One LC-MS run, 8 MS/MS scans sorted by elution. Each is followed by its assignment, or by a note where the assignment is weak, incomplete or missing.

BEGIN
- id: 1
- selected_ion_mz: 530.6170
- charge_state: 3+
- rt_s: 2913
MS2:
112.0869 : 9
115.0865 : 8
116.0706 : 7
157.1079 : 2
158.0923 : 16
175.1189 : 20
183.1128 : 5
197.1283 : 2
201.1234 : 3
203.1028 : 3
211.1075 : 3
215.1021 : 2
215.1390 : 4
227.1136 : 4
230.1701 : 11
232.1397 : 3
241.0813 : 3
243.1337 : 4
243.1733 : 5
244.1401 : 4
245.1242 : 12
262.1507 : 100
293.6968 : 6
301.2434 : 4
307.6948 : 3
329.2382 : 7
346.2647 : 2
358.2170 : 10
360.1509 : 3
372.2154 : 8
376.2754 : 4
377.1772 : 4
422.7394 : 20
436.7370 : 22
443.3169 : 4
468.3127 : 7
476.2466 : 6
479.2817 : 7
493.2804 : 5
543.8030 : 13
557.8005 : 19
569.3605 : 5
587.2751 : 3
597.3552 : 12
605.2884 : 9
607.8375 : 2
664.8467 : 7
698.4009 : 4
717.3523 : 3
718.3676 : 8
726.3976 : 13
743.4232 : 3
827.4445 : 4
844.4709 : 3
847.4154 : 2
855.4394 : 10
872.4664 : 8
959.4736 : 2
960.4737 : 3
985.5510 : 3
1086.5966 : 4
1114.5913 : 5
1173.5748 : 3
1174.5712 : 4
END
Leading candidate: [+229.1629]-VREEEIEVDSR (99%)
Peak assignments: immonium R-NH3 (112.09), y(1)-H2O (157.11), y(1)-NH3 (158.09), y(1) (175.12), internal VD (215.10), internal EI-CO (215.14), tag ion (230.17), internal EI (243.13), b(2)++ (243.17), y(2)-H2O (244.14), y(2)-NH3 (245.12), y(2) (262.15), a(1) (301.24), b(3)++ (307.69), b(1) (329.24), y(3)-NH3 (360.15), b(4)++ (372.22), y(3) (377.18), b(5)++ (436.74), b(2)-NH3 (468.31), y(4) (476.25), b(6)++ (493.28), b(7)++ (557.80), y(5)-H2O (587.28), b(3)-NH3 (597.36), y(5) (605.29), b(9)++ (664.85), y(6) (718.37), b(4)-NH3 (726.40), b(4) (743.42), a(5) (844.47), y(7) (847.42), b(5)-NH3 (855.44), b(5) (872.47), b(6) (985.55), a(7) (1086.60), b(7) (1114.59)

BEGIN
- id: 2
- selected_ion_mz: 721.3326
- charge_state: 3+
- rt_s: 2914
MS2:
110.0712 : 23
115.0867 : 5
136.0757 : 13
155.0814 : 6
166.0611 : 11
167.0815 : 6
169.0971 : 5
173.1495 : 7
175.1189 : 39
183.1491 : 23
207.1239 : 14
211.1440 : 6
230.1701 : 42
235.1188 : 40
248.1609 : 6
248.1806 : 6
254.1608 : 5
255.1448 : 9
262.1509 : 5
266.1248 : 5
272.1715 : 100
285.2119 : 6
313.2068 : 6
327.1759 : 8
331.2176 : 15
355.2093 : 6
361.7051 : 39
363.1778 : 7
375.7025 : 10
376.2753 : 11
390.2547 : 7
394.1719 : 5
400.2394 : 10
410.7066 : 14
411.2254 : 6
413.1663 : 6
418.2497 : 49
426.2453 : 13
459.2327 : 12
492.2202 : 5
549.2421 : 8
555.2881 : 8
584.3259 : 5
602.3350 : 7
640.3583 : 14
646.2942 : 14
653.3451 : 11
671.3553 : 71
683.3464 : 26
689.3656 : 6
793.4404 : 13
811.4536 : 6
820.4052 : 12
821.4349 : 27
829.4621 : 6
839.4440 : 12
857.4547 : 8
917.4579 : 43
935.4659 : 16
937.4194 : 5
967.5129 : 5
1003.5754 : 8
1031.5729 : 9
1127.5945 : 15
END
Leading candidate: [+229.1629]-TSPSS[+79.9663]PAPLPHQEAT[+79.9663]PR (95%)
Peak assignments: immonium H (110.07), internal PA (169.10), y(1) (175.12), internal PL-CO (183.15), internal PH-CO (207.12), internal PL (211.14), tag ion (230.17), internal PH (235.12), y(2)-H2O (254.16), y(2)-NH3 (255.14), internal HQ (266.12), y(2) (272.17), b(1) (331.22), y(3)-H3PO4 (355.21), internal PHQ (363.18), a(2) (390.25), b(2)-H2O (400.24), y(7)-H3PO4++ (410.71), b(2) (418.25), y(4)-H3PO4 (426.25), y(8)-H3PO4++ (459.23), internal PHQE (492.22), y(5)-H3PO4 (555.29), b(4)-H2O (584.33), b(4) (602.34), b(5)-H3PO4 (671.36), y(6)-H3PO4 (683.35), y(7)-H3PO4 (820.41), b(7)-H3PO4 (839.44), y(8)-H3PO4 (917.46), b(7) (937.42), y(10)-H3PO4 (1127.59)

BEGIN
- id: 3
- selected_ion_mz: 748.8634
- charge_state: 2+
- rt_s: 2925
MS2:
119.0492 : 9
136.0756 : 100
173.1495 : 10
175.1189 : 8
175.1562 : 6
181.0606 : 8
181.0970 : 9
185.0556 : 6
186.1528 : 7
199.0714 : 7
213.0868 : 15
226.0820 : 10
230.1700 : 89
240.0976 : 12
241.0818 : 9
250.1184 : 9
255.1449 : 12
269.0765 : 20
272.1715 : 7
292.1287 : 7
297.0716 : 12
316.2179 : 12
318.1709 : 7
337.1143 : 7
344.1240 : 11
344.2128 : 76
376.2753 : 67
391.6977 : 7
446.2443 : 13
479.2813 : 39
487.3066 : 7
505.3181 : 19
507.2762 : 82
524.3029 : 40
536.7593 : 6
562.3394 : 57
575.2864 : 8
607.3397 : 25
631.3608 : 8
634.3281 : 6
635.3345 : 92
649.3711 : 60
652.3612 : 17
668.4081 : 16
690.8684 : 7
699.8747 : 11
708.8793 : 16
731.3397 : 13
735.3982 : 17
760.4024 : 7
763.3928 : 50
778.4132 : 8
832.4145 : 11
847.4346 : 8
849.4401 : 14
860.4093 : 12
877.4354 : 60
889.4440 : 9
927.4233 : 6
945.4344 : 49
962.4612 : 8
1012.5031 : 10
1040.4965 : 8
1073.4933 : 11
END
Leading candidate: [+229.1629]-TDESS[+79.9663]PVLSPR (55%); alternatively [+229.1629]-TDES[+79.9663]SPVLSPR (35%)
Same sequence; the site is what is uncertain.
Peak assignments (top candidate): y(1) (175.12), tag ion (230.17), y(2)-NH3 (255.14), y(2) (272.17), b(2) (446.24), b(3) (575.29), y(6) (668.41), precursor-H3PO4++ (699.87), b(5)-H3PO4 (731.34)

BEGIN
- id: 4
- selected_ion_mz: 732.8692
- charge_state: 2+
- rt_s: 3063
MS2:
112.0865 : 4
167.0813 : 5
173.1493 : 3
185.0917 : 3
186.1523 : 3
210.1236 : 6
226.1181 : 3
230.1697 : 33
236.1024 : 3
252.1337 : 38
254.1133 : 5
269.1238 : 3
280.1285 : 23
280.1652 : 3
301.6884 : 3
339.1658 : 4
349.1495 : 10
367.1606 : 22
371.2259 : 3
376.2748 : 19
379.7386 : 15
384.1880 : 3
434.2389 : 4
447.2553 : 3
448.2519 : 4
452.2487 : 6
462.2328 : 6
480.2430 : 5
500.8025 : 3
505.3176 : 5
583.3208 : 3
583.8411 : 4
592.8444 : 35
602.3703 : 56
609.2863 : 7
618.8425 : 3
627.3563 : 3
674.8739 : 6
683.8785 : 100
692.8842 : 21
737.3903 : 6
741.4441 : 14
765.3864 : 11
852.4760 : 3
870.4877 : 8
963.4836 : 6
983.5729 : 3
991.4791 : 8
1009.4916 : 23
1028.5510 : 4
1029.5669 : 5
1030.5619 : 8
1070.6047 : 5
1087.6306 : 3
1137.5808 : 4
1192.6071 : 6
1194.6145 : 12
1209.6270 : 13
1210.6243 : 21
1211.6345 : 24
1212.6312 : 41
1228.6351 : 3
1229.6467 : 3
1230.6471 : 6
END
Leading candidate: [+42.0106]-AS[+79.9663]PSLERPEK[+229.1629] (98%)
Peak assignments: immonium R-NH3 (112.09), internal PS-H2O (167.08), internal PS (185.09), tag ion (230.17), b(3)-H3PO4 (280.13), b(4)-H3PO4 (367.16), y(1) (376.27), b(5)-H3PO4 (480.24), y(6)++ (500.80), y(2) (505.32), internal PSLER (583.32), y(8)-H2O++ (583.84), y(8)++ (592.84), y(3) (602.37), b(6)-H3PO4 (609.29), y(9)-H3PO4++ (627.36), precursor-H3PO4++ (683.88), y(4)-NH3 (741.44), b(7)-H3PO4 (765.39), y(5)-NH3 (870.49), y(6)-NH3 (983.57), b(9)-H3PO4 (991.48), y(7)-NH3 (1070.60), y(7) (1087.63)

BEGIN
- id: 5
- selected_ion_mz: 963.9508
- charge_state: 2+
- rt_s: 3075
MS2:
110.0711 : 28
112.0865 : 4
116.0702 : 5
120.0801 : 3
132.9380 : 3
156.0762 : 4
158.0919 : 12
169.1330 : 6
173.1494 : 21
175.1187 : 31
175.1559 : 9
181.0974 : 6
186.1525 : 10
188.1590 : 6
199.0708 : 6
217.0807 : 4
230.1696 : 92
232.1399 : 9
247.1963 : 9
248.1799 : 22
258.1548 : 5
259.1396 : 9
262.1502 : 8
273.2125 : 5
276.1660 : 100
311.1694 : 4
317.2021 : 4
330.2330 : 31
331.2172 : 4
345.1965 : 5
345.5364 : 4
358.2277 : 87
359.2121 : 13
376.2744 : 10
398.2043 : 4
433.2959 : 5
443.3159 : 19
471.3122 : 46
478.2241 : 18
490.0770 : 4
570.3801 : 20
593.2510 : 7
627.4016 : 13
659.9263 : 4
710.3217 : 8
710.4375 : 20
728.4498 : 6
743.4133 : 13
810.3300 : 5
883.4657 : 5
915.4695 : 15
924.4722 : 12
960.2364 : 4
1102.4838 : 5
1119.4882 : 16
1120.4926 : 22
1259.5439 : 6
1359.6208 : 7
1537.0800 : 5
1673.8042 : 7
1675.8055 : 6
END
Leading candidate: [+229.1629]-QIVGT[+79.9663]PVNSEDSDTR (95%)
Peak assignments: immonium R-NH3 (112.09), y(1)-NH3 (158.09), y(1) (175.12), internal SE-H2O (199.07), internal SE (217.08), tag ion (230.17), y(2)-H2O (258.15), y(2)-NH3 (259.14), y(2) (276.17), internal PVN (311.17), a(1) (330.23), b(1) (358.23), internal PVNS (398.20), a(2) (443.32), b(2) (471.31), y(4) (478.22), b(3) (570.38), y(5) (593.25), b(4) (627.40), b(5)-H3PO4 (710.44), y(10) (1119.49), y(10) isotope (1120.49), y(12)-H3PO4 (1259.54)

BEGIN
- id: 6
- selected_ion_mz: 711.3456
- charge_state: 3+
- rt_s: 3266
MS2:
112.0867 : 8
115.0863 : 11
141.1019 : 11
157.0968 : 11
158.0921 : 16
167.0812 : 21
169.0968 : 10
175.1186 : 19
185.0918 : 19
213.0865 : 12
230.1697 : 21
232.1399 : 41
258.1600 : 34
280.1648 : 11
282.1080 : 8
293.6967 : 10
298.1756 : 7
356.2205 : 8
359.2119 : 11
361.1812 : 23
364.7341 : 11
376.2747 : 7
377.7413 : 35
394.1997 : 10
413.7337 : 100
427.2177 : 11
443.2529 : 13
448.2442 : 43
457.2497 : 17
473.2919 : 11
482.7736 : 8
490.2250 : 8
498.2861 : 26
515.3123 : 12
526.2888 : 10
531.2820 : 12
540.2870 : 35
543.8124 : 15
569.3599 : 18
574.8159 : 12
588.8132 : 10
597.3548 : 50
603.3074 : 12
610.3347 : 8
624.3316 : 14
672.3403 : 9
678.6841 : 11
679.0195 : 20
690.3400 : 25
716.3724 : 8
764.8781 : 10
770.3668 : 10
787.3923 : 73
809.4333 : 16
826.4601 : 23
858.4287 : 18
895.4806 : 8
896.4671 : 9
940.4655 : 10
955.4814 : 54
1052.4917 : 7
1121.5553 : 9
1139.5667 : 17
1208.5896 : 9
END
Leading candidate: [+229.1629]-ERVPDS[+79.9663]PSPAPSLEEGR (55%); alternatively [+229.1629]-ERVPDSPS[+79.9663]PAPSLEEGR (40%)
Same sequence; the site is what is uncertain.
Peak assignments (top candidate): immonium R-NH3 (112.09), internal PA-CO (141.10), internal PS-CO (157.10), y(1)-NH3 (158.09), internal PS-H2O (167.08), internal PA (169.10), y(1) (175.12), internal PS (185.09), internal PD (213.09), tag ion (230.17), y(2) (232.14), b(2)++ (258.16), internal PSL-H2O (280.16), internal PSL (298.18), b(4)++ (356.22), b(1) (359.21), y(3) (361.18), y(7)++ (394.20), b(5)++ (413.73), internal PSLE (427.22), b(6)-H3PO4++ (448.24), y(4) (490.23), b(2)-NH3 (498.29), b(2) (515.31), b(8)-H3PO4++ (540.29), b(9)-H3PO4++ (588.81), b(3)-NH3 (597.35), y(5) (603.31), b(10)-H3PO4++ (624.33), precursor-H3PO4+++ (678.68), precursor-H3PO4+++ isotope (679.02), y(6) (690.34), b(12)-H3PO4++ (716.37), y(7)-NH3 (770.37), y(7) (787.39), b(5)-NH3 (809.43), b(5) (826.46), y(8) (858.43), b(6)-H3PO4 (895.48), y(9) (955.48), y(11)-H2O (1121.56), y(11) (1139.57), y(12)-H3PO4 (1208.59)

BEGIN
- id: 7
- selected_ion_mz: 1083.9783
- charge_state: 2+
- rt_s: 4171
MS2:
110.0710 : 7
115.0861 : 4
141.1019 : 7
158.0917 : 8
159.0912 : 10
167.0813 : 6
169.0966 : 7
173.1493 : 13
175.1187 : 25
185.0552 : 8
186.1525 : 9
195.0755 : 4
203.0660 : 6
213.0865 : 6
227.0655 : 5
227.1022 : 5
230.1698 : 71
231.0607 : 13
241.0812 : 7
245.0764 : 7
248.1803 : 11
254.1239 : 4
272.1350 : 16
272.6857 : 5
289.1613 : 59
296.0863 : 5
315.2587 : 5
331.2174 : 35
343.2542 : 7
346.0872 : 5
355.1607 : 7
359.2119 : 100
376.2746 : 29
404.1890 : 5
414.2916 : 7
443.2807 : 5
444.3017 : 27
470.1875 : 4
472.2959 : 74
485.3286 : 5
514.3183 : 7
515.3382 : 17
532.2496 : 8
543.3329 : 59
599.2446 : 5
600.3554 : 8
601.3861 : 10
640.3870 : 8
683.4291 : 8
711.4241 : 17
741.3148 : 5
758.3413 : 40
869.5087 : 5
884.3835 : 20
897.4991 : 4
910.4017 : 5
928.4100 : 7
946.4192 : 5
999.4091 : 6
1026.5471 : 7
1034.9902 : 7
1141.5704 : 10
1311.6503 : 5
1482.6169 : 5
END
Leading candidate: [+229.1629]-ELAPAWEDTS[+79.9663]PEQDNR (80%); alternatively [+229.1629]-ELAPAWEDT[+79.9663]SPEQDNR (15%)
Same sequence; the site is what is uncertain.
Peak assignments (top candidate): internal AP-CO (141.10), y(1)-NH3 (158.09), immonium W (159.09), internal AP (169.10), y(1) (175.12), internal ED-H2O (227.07), internal PE (227.10), tag ion (230.17), internal ED (245.08), y(2)-NH3 (272.14), y(2) (289.16), a(1) (331.22), internal PEQ (355.16), b(1) (359.21), y(3) (404.19), a(2) (444.30), internal PEQD (470.19), b(2) (472.30), a(3) (515.34), y(4) (532.25), b(3) (543.33), internal PAWED (599.24), b(4) (640.39), a(5) (683.43), b(5) (711.42), y(6)-NH3 (741.31), y(6) (758.34), a(6) (869.51), b(6) (897.50), y(8)-H3PO4 (928.41), b(7) (1026.55), precursor-H3PO4++ (1034.99), b(8) (1141.57), b(10)-H3PO4 (1311.65)

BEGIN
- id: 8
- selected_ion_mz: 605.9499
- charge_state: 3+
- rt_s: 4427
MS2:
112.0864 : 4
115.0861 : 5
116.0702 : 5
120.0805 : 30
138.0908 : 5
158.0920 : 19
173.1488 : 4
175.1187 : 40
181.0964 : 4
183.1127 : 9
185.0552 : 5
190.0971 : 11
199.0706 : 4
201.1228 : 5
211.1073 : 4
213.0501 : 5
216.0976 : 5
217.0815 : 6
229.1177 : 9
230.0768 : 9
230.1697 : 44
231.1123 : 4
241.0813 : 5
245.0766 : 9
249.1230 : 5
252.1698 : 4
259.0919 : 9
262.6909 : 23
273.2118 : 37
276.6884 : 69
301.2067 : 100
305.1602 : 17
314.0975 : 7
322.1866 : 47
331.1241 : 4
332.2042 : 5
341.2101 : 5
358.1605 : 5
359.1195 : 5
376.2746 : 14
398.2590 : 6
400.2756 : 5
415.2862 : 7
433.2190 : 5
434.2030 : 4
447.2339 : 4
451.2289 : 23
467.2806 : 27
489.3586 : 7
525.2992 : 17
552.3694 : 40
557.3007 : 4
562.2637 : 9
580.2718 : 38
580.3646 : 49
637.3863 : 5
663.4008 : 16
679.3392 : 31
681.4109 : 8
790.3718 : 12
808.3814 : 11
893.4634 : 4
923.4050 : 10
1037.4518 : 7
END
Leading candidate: [+229.1629]-APS[+79.9663]LTNDEVEEFR (95%)
Peak assignments: immonium R-NH3 (112.09), immonium F (120.08), y(1)-NH3 (158.09), y(1) (175.12), internal EV-CO (201.12), internal EV-H2O (211.11), internal TN (216.10), internal DE-CO (217.08), internal EV (229.12), internal ND (230.08), tag ion (230.17), internal EE-H2O (241.08), internal DE (245.08), internal EE (259.09), a(1) (273.21), b(1) (301.21), y(2)-NH3 (305.16), y(2) (322.19), internal TND (331.12), internal EVE (358.16), internal NDE (359.12), b(2) (398.26), y(3)-H2O (433.22), y(3)-NH3 (434.20), y(3) (451.23), b(3)-H3PO4 (467.28), y(4)-H2O (562.26), y(4) (580.27), b(4)-H3PO4 (580.36), y(5) (679.34), b(5)-H3PO4 (681.41), y(6)-H2O (790.37), y(6) (808.38), y(7) (923.41), y(8) (1037.45)

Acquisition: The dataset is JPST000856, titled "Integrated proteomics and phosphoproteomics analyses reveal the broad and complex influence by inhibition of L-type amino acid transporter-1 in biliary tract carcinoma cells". Species sampled: Homo sapiens. Sample conditions: strain: KKU-055; material: biliary tract cancer cells; extract: IMAC phosphopeptide enrichment. Digestion was done with trypsin. Tandem mass spectra were obtained on Q Exactive.